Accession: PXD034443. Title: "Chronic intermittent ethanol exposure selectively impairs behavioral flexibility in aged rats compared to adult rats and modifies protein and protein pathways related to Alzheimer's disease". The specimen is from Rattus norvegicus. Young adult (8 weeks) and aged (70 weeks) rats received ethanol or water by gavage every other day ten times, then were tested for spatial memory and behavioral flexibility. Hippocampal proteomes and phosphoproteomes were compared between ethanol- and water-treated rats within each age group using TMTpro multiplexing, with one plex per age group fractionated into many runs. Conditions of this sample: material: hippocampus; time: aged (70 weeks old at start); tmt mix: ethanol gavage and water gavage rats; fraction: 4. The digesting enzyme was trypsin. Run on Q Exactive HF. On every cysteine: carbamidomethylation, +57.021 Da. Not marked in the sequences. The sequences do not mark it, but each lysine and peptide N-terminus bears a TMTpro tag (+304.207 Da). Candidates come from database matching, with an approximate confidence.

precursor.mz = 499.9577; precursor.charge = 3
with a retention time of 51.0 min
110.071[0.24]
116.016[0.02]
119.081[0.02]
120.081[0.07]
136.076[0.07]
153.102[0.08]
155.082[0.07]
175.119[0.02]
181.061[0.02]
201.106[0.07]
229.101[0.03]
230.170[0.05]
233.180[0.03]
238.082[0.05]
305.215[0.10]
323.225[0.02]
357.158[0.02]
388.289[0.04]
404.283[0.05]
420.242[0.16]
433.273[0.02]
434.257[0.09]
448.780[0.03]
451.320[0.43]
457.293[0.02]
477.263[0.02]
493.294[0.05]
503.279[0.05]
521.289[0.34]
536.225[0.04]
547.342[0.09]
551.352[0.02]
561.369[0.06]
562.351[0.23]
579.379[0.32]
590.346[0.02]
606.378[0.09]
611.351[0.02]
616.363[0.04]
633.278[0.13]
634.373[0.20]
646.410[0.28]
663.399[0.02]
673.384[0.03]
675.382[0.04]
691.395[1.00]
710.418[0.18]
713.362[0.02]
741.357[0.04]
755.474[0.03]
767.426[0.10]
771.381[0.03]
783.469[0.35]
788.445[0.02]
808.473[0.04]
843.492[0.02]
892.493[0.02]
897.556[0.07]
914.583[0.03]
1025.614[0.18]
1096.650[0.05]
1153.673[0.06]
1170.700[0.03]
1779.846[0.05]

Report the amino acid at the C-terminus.
K, that is, lysine.

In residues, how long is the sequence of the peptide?
Its length is 8 residues.

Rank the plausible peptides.
DTLGPMQK
Match probability: 0.99
Next best: -

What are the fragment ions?
155.08 internal GP, 201.11 internal PM-CO, 229.10 internal PM, 305.22 intact tag, 357.16 internal PMQ, 420.24 b1, 451.32 y1, 493.29 a2, 503.28 b2-H2O, 521.29 b2, 561.37 y2-H2O, 562.35 y2-NH3, 579.38 y2, 606.38 a3, 616.36 b3-H2O, 634.37 b3, 663.40 a4, 673.38 b4-H2O, 691.40 b4, 710.42 y3, 788.45 b5

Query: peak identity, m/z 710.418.
The identity of the m/z 710.418 peak is y3: the last 3 residues (MQK), charge 1+.

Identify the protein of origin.
Eukaryotic translation initiation factor 3 subunit G (Eif3g, Q5RK09), residues 173 to 180.

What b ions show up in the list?
b1, b2, b3, b4 and b5.

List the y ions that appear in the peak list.
y1, y2 and y3.